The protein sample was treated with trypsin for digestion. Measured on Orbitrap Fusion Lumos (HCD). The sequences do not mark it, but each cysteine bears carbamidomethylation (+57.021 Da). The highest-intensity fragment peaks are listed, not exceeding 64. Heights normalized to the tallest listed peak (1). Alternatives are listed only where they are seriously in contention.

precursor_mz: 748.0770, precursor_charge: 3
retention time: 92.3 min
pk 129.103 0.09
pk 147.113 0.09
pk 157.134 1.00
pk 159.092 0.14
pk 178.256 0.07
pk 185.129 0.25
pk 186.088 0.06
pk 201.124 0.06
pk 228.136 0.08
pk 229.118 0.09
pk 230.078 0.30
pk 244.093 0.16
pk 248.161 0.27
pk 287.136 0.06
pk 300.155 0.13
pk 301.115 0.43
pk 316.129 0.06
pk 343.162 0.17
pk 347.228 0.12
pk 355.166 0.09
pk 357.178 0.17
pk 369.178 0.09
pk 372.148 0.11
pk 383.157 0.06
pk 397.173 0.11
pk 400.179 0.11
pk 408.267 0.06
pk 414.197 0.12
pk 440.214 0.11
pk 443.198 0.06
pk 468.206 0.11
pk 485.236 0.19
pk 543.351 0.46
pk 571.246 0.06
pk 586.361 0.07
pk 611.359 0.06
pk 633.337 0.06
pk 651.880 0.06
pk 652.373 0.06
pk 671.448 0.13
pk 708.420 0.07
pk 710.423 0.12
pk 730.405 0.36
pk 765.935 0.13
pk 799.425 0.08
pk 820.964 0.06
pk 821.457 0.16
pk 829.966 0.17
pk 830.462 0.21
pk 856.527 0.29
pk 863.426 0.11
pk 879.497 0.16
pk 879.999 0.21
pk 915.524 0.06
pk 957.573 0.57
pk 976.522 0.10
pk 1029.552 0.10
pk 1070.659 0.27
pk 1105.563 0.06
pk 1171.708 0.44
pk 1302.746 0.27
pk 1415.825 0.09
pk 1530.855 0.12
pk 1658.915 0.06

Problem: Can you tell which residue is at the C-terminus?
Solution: The residue is lysine (K).

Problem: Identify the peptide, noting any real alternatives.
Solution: AIDNAVQDLMTITGQKPVVTK
Certainty: very high, 99%

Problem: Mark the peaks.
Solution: y1-H2O = 129.103 | y1 = 147.113 | a2 = 157.134 | b2 = 185.129 | internal NA = 186.088 | internal VT = 201.124 | internal VQ = 228.136 | internal ID = 229.118 | internal DN = 230.078 | internal QD = 244.093 | y2 = 248.161 | internal TGQ = 287.136 | b3 = 300.155 | internal DNA = 301.115 | internal IDN = 343.162 | y3 = 347.228 | internal QDL = 357.178 | b4-NH3 = 397.173 | b4 = 414.197 | b5-NH3 = 468.206 | b5 = 485.236 | y5 = 543.351 | y11 2+ = 586.361 | y12 2+ = 651.880 | y6 = 671.448 | y13 2+ = 708.420 | y14 2+ = 765.935 | y15-H2O 2+ = 820.964 | y15-NH3 2+ = 821.457 | y15 2+ = 829.966 | y15 2+ isotope = 830.462 | y8 = 856.527 | y16 2+ = 879.497 | y16 2+ isotope = 879.999 | y9 = 957.573 | y19 2+ = 1029.552 | y10 = 1070.659 | y11 = 1171.708 | y12 = 1302.746 | y13 = 1415.825 | y14 = 1530.855 | y15 = 1658.915

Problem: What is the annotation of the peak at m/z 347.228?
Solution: m/z 347.228 represents y3, namely the last 3 residues (VTK), charge 1+.

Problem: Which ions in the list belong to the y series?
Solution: y1, y2, y3, y5, y6, y8, y9, y10, y11, y12, y13, y14, y15, y16 and y19.

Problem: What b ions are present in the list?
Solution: b2, b3, b4 and b5.

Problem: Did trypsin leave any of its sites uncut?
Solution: Count: 0.